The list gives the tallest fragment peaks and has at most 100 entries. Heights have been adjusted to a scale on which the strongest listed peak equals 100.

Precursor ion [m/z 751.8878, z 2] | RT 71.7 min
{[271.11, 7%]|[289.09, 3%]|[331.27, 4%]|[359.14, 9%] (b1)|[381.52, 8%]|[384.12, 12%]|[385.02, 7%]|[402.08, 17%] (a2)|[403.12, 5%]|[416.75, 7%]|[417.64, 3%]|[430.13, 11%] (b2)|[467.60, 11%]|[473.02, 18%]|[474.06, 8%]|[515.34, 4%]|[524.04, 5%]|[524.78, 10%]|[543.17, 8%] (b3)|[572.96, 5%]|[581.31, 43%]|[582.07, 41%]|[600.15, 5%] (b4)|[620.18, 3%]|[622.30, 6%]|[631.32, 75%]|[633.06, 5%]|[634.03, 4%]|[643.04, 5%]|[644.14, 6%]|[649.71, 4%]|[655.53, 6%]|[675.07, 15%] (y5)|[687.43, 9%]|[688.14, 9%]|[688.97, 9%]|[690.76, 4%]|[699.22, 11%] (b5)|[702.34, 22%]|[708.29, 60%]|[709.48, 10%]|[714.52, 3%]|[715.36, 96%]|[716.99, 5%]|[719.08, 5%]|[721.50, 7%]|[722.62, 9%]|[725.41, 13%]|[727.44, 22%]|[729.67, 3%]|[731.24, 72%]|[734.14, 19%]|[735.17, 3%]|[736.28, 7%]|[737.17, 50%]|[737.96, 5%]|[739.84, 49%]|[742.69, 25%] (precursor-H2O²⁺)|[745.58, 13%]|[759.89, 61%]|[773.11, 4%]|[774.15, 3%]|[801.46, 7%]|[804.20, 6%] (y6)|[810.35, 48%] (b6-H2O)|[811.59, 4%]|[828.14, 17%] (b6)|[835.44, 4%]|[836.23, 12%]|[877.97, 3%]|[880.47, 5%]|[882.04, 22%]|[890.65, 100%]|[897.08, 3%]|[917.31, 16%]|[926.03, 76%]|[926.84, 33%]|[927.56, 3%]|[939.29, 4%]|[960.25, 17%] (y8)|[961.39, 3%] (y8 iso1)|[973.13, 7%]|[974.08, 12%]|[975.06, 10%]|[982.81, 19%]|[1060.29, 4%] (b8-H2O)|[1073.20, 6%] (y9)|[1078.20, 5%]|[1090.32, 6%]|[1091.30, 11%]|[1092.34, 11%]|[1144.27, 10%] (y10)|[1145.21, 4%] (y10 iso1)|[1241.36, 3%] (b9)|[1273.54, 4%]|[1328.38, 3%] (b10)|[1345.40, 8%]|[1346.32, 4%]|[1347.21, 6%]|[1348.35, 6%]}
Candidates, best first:
1. (+229.16)-EALGVESYYSR, 90%
Elemental formula: C64[13C]4H104N15[15N]O22
Calculated monoisotopic mass: 1501.7616 Da
Precursor mass error: -0.3 ppm
From protein: Tetratricopeptide repeat protein 28 (Ttc28, Q80XJ3)
Species: Mus musculus
Precursor neutral mass: 1501.761 Da

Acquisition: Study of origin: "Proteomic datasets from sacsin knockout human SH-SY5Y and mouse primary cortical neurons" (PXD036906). Taxon: Mus musculus. The proteins were cleaved with trypsin. The experiment used CID for fragmentation. MS2 resolution: low (0.5 m/z tolerance).